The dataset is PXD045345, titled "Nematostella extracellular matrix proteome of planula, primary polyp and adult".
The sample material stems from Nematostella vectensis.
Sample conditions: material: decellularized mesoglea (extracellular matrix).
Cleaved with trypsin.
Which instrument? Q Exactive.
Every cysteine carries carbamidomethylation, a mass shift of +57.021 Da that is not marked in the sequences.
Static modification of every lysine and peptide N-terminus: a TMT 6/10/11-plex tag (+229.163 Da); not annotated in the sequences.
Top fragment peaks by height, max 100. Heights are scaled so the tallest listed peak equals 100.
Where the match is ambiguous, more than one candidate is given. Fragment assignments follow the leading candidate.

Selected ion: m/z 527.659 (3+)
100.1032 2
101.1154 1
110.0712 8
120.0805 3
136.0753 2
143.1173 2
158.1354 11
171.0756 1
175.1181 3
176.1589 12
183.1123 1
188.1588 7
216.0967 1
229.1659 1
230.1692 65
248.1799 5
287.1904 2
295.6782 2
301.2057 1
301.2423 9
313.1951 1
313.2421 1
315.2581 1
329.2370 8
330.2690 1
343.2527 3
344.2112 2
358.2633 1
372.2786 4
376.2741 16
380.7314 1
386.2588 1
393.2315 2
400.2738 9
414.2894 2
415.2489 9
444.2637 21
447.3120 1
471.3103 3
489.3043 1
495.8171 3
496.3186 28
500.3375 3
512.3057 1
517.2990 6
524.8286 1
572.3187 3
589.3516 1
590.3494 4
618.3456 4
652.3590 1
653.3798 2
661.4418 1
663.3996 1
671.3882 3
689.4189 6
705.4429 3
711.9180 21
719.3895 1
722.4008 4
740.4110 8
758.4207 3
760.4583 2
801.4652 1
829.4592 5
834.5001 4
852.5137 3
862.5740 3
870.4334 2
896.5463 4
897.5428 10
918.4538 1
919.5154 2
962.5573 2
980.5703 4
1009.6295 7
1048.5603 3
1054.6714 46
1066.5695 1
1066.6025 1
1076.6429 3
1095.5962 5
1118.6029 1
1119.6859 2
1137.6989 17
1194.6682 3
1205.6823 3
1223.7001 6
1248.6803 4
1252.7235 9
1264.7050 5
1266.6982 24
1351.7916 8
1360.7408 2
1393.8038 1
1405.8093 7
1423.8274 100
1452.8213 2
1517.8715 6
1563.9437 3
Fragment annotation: 120.0805 Imm-F, 230.1692 whole tag, 301.2423 a1+, 329.2370 b1+, 358.2633 y1-H2O+, 376.2741 y1+, 444.2637 b2+, 496.3186 y4-H2O++, 572.3187 b3+, 719.3895 b4+, 862.5740 y3+, 1076.6429 b5+, 1119.6859 y5-H2O+, 1137.6989 y5+, 1205.6823 b6+, 1252.7235 y6+
Possible peptides:
#1 VDQFKEK - 0.98
Modified residues: only the fixed ones
Molecular formula: C64[13C]12H124N13[15N]3O19
Theoretical neutral mass: 1579.9542 Da
Matched intensity: 29%
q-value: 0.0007
From protein: Laminin subunit beta-1 (NEMVEDRAFT_v1g187372, A7S9X8)
Observed mass: 1579.955 Da
Order taken from the database: none